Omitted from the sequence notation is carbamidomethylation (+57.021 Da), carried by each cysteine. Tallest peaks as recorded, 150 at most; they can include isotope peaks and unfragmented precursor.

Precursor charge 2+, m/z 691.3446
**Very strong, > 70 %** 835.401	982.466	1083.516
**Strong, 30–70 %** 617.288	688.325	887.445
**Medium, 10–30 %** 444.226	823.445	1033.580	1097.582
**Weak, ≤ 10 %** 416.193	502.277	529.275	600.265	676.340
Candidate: AGGLTFFAPSEER
Confidence: highly likely
Also possible: nothing close
Modifications: none
Calculated mass: 1380.6674 Da
Mass error: +5.3 ppm
Matched intensity: 76%
Cleavages seen: 5 of 12
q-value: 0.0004
Neutral mass: 1380.675 Da
Specificity: one end was not made by the enzyme
Matched peaks: 1083.516 -> y_9; 835.401 -> y_7; 982.466 -> y_8; 617.288 -> y_5; 688.325 -> y_6; 600.265 -> y_5-NH3; 529.275 -> b_6-H2O; 676.340 -> b_7-H2O

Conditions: Material from Arabidopsis thaliana was analysed. Sample conditions: strain: Col-0; time: 2.5 weeks growth; medium: soil, 16 hour photoperiod. Protein digestion was performed with trypsin. Run on Q Exactive.